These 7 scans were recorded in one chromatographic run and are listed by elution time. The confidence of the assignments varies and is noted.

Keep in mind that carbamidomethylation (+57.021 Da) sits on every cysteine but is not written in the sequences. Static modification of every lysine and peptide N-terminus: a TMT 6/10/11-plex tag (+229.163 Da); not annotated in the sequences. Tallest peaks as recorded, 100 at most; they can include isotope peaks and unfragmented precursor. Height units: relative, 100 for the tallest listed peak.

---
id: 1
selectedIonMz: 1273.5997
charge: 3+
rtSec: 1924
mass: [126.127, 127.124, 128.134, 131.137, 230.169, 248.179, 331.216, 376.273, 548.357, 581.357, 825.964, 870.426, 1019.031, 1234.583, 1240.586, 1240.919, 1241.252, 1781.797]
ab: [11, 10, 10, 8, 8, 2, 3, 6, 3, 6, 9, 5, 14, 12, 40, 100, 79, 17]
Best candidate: TLHCEGTEINS(+79.97)DDEQESKEVEETATAK as its M+1 isotope, about even or TLHCEGT(+79.97)EINSDDEQESKEVEETATAK as its M+1 isotope, less likely or TLHCEGTEINSDDEQES(+79.97)KEVEETATAK as its M+1 isotope, less likely or TLHCEGT(+79.97)EIN(+0.98)SDDEQESKEVEETATAK, less likely
Species: Homo sapiens
Measured neutral mass: 3817.777 Da (M+1 peak)
Labelled peaks (top candidate): 376.273 [y1], 548.357 [y3], 825.964 [y11++], 1019.031 [y14++], 331.216 [b1], 581.357 [b3], 870.426 [b5], 230.169 [tag ion], 126.127 [reporter ion], 127.124 [reporter ion], 128.134 [reporter ion], 131.137 [reporter ion]

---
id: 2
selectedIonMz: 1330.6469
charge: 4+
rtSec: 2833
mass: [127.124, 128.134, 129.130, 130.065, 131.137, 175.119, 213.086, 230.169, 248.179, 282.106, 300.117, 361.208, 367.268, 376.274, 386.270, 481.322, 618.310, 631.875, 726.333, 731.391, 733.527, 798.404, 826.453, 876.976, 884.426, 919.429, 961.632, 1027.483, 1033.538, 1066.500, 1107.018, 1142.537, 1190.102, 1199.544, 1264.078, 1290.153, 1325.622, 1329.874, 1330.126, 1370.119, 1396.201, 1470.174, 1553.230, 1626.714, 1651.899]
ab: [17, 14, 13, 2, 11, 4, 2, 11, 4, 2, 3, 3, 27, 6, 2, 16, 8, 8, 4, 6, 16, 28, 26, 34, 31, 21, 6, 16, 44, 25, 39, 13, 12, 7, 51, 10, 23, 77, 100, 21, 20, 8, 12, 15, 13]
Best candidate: MQELYGDGKDGDTQTDAGGEPDSLGQQPTDTPYEWDLDKK as its M+2 isotope, highly likely
Molecular formula: C218[13C]16H358N52[15N]4O82S
Share of listed intensity explained: 65%
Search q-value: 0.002
Species: Homo sapiens
Measured neutral mass: 5318.558 Da (M+2 peak)
Residues whose order the peaks leave open: Q2-E3, Y5-D7, G8-D10, G11-D12, T13-D16, G18-E20, P21-D22, S23-L24, G25-Q27, P28-D30, P32-E34, W35-D36, L37-D38
Labelled peaks: 376.274 [y1], 733.527 [y2], 367.268 [y2++], 961.632 [y4], 481.322 [y4++], 631.875 [y6++], 1651.899 [y9], 826.453 [y9++], 876.976 [y10++], 1033.538 [y13++], 1190.102 [y16++], 1290.153 [y18++], 1396.201 [y20++], 361.208 [b1], 618.310 [b3], 731.391 [b4], 1066.500 [b7], 798.404 [b10++], 884.426 [b12++], 1107.018 [b16++], 1142.537 [b17++], 1264.078 [b20++], 1370.119 [b22++], 1470.174 [b24++], 213.086 [PD internal], 282.106 [PDS-H2O internal], 300.117 [PDS internal], 230.169 [tag ion], 127.124 [reporter ion], 128.134 [reporter ion], 129.130 [reporter ion], 131.137 [reporter ion]

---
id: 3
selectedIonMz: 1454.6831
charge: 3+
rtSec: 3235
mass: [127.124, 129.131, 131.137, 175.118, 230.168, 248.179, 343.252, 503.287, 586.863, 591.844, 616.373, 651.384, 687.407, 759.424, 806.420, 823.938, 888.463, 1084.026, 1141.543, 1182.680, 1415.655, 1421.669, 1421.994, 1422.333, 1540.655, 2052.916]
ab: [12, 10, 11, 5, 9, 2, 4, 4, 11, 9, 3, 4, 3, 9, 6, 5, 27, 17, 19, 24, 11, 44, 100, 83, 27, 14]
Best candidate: LHKTEDGGWEWS(+79.97)DDEFDEESEEGKAAISQLR as its M+1 isotope, highly likely
Molecular formula: C178[13C]12H286N44[15N]3O68P
Share of listed intensity explained: 89%
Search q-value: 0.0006
Species: Homo sapiens
Measured neutral mass: 4361.027 Da (M+1 peak)
Residues whose order the peaks leave open: H2-D6, G7-E10, W11-D13, E15-D17, S20-E21, G23-A25, S28-L30
Labelled peaks: 175.118 [y1], 503.287 [y4], 616.373 [y5], 687.407 [y6], 586.863 [y9++], 651.384 [y10++], 759.424 [y12++], 823.938 [y13++], 888.463 [y14++], 1084.026 [y17++], 1141.543 [y18++], 343.252 [b1], 1182.680 [b6], 591.844 [b6++], 806.420 [b10++], 1421.669 [p-H3PO4+++], 230.168 [tag ion], 127.124 [reporter ion], 129.131 [reporter ion], 131.137 [reporter ion], 1421.994 [p-H3PO4+++ 13C], 1422.333 [p-H3PO4+++ 13C2]

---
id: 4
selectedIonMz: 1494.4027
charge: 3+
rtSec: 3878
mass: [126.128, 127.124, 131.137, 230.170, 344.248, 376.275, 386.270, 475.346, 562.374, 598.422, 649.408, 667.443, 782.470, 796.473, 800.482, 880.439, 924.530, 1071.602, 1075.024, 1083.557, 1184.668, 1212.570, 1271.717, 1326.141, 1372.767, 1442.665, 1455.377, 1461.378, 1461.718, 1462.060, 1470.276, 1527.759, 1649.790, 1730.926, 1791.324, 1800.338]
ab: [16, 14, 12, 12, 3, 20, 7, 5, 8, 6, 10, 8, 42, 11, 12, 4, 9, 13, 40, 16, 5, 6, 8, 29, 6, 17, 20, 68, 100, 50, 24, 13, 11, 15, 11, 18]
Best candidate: RIVS(+79.97)DGEDEDDSFKDTSSINPFNTSLFQFSSVK as its M+2 isotope, highly likely
Molecular formula: C185[13C]12H304N44[15N]3O69P
Share of listed intensity explained: 54%
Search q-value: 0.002
Species: Homo sapiens
Measured neutral mass: 4480.186 Da (M+2 peak)
Residues whose order the peaks leave open: I2-V3, S4-D5, G6-D11, S12-N20, P21-N23, S25-L26
Labelled peaks: 376.275 [y1], 475.346 [y2], 562.374 [y3], 649.408 [y4], 796.473 [y5], 924.530 [y6], 1071.602 [y7], 1271.717 [y9], 1372.767 [y10], 1730.926 [y13], 1470.276 [y22++], 386.270 [b1], 598.422 [b3], 880.439 [b5], 667.443 [b4-H3PO4], 782.470 [b5-H3PO4], 1083.557 [b8-H3PO4], 1442.665 [b11-H3PO4], 1075.024 [b15-H3PO4++], 1212.570 [b18-H3PO4++], 1326.141 [b20-H3PO4++], 230.170 [tag ion], 126.128 [reporter ion], 127.124 [reporter ion], 131.137 [reporter ion]

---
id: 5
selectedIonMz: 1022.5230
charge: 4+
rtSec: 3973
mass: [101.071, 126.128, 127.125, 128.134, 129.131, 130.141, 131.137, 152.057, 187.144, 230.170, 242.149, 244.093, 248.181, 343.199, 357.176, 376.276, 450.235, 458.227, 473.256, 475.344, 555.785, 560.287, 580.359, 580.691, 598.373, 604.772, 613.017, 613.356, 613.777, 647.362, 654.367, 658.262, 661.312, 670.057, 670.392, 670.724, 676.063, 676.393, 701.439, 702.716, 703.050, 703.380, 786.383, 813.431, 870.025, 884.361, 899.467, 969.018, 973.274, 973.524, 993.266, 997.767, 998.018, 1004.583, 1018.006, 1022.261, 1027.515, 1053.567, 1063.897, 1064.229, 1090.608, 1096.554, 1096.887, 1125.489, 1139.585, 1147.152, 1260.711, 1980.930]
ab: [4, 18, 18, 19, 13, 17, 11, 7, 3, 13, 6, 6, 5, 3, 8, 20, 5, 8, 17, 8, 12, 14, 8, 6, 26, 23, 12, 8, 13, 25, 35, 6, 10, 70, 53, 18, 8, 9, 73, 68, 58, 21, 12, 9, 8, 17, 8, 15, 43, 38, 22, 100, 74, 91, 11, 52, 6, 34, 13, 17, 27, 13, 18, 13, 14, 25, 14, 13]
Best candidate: SSSS(+79.97)PELQTLQDILGDPGDKADVGRLS(+79.97)PEVK as its M+1 isotope, less likely or S(+79.97)SSSPELQTLQDILGDPGDKADVGRLS(+79.97)PEVK as its M+1 isotope, less likely or SSS(+79.97)SPELQTLQDILGDPGDKADVGRLS(+79.97)PEVK as its M+1 isotope, less likely or SS(+79.97)SSPELQTLQDILGDPGDKADVGRLS(+79.97)PEVK as its M+1 isotope, less likely
Species: Homo sapiens
Measured neutral mass: 4086.063 Da (M+1 peak)
Labelled peaks (top candidate): 376.276 [y1], 475.344 [y2], 701.439 [y4], 647.362 [y9++], 613.017 [y12+++], 1053.567 [y15++], 702.716 [y15+++], 1139.585 [y17++], 658.262 [b4], 884.361 [b6], 1125.489 [b8], 1980.930 [b16], 598.373 [y9-H3PO4++], 870.025 [y12-H3PO4++], 1004.583 [y15-H3PO4++], 1090.608 [y17-H3PO4++], 1147.152 [y18-H3PO4++], 473.256 [b3-H2O], 560.287 [b4-H3PO4], 786.383 [b6-H3PO4], 899.467 [b7-H3PO4], 1027.515 [b8-H3PO4], 997.767 [p-H3PO4++++], 1018.006 [p-NH3++++], 242.149 [LQ internal], 244.093 [QD internal], 343.199 [LQT internal], 357.176 [LQD internal], 458.227 [TLQD internal], 813.431 [PGDKAD internal], 101.071 [imm. Q], 230.170 [tag ion], 126.128 [reporter ion], 127.125 [reporter ion], 128.134 [reporter ion], 129.131 [reporter ion], 130.141 [reporter ion], 131.137 [reporter ion], 613.356 [y12+++ 13C], 703.050 [y15+++ 13C], 703.380 [y15+++ 13C2], 998.018 [p-H3PO4++++ 13C]

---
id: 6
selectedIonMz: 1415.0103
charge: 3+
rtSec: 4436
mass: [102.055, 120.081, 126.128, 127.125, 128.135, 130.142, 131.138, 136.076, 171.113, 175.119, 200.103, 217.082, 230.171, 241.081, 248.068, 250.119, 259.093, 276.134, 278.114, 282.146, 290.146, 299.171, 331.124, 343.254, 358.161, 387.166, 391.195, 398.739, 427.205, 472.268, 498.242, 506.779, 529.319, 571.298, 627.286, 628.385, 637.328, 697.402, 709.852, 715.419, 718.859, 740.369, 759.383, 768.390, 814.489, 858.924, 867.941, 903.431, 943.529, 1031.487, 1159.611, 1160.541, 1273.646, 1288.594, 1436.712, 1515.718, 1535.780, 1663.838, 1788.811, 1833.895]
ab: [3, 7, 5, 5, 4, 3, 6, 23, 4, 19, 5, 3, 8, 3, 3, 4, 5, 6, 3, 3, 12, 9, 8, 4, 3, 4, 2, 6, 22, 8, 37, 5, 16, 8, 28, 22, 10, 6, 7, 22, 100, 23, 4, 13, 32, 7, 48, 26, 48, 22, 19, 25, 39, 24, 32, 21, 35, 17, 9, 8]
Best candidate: LGEVSVESENYVQAVEEFQSCLNLQEQYLEAHDR as its M+1 isotope, highly likely
Molecular formula: C180[13C]4H282N47[15N]O65S
Share of listed intensity explained: 74%
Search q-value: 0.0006
Species: Homo sapiens
Measured neutral mass: 4242.009 Da (M+1 peak)
Residues whose order the peaks leave open: G2-E3, S8-E9, A14-L22, N23-L24
Labelled peaks: 175.119 [y1], 290.146 [y2], 427.205 [y3], 498.242 [y4], 627.286 [y5], 740.369 [y6], 903.431 [y7], 1031.487 [y8], 1160.541 [y9], 1288.594 [y10], 1515.718 [y12], 343.254 [b1], 529.319 [b3], 628.385 [b4], 715.419 [b5], 814.489 [b6], 943.529 [b7], 1159.611 [b9], 1273.646 [b10], 1436.712 [b11], 1535.780 [b12], 1663.838 [b13], 697.402 [b5-H2O], 171.113 [AV internal], 200.103 [QA internal], 217.082 [ES internal], 241.081 [EE-H2O internal], 248.068 [SC internal], 250.119 [NY-CO internal], 259.093 [EE internal], 276.134 [FQ internal], 278.114 [NY internal], 299.171 [VQA internal], 331.124 [SEN internal], 358.161 [VEE internal], 391.195 [YVQ internal], 102.055 [imm. E], 120.081 [imm. F], 136.076 [imm. Y], 230.171 [tag ion], 126.128 [reporter ion], 127.125 [reporter ion], 128.135 [reporter ion], 130.142 [reporter ion], 131.138 [reporter ion]

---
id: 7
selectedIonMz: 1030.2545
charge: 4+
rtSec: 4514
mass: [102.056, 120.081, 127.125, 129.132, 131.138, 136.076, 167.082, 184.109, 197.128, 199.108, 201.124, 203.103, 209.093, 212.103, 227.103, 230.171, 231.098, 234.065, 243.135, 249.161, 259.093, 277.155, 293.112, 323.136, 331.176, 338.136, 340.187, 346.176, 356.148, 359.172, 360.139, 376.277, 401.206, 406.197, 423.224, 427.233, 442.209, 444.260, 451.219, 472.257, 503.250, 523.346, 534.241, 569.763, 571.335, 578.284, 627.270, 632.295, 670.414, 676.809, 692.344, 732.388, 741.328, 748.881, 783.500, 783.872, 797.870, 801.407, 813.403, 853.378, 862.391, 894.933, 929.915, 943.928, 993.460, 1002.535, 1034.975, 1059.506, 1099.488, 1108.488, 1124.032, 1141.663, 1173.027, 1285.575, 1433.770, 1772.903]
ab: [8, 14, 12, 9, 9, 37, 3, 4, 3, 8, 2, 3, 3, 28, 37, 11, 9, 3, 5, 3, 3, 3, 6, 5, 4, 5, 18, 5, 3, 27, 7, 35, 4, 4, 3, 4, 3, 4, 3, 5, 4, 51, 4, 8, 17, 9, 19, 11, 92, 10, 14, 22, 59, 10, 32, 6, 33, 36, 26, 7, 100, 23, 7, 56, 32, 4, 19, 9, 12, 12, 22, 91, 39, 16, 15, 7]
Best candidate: SRGSDS(+79.97)PAADVEIEYVTEEPEIYEPNFIFFK as its M+1 isotope, almost certain
Molecular formula: C179[13C]8H277N38[15N]2O62P
Share of listed intensity explained: 92%
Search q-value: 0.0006
Species: Homo sapiens
Measured neutral mass: 4116.989 Da (M+1 peak)
Residues whose order the peaks leave open: S1-D5, S6-A8, T17-E19, P20-I22, Y23-E24, P25-F27
Labelled peaks: 376.277 [y1], 523.346 [y2], 670.414 [y3], 783.500 [y4], 1141.663 [y7], 571.335 [y7++], 1433.770 [y9], 732.388 [b5], 534.241 [b8++], 569.763 [b9++], 627.270 [b10++], 676.809 [b11++], 741.328 [b12++], 797.870 [b13++], 862.391 [b14++], 943.928 [b15++], 993.460 [b16++], 1173.027 [b19++], 801.407 [b6-H3PO4], 401.206 [b6-H3PO4++], 578.284 [b10-H3PO4++], 692.344 [b12-H3PO4++], 748.881 [b13-H3PO4++], 813.403 [b14-H3PO4++], 894.933 [b15-H3PO4++], 1034.975 [b17-H2O++], 1059.506 [b18-H3PO4++], 1099.488 [b18-H2O++], 1124.032 [b19-H3PO4++], 184.109 [PN-CO internal], 199.108 [EP-CO internal], 201.124 [VT internal], 203.103 [TE-CO internal], 209.093 [EP-H2O internal], 212.103 [PN internal], 227.103 [EP internal], 231.098 [TE internal], 243.135 [EI internal], 249.161 [IY-CO internal], 259.093 [EE internal], 277.155 [IY internal], 293.112 [EY internal], 338.136 [EEP-H2O internal], 340.187 [PEI internal], 356.148 [EEP internal], 359.172 [PNF internal], 360.139 [TEE internal], 406.197 [IEY internal], 472.257 [PNFI internal], 503.250 [PEIY internal], 632.295 [PEIYE internal], 102.056 [imm. E], 120.081 [imm. F], 136.076 [imm. Y], 230.171 [tag ion], 127.125 [reporter ion], 129.132 [reporter ion], 131.138 [reporter ion]

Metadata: The analysed material came from Homo sapiens. Sample details: strain: NCI-H1155; material: cells; health: lung cancer cell line; dose: 1 µM; time: 3 h; extract: IMAC phosphopeptide enrichment; tmt channels: DMSO vehicle, foretinib, cabozantinib (duplicates each). Digestion protease: trypsin. The peptides were measured on Q Exactive.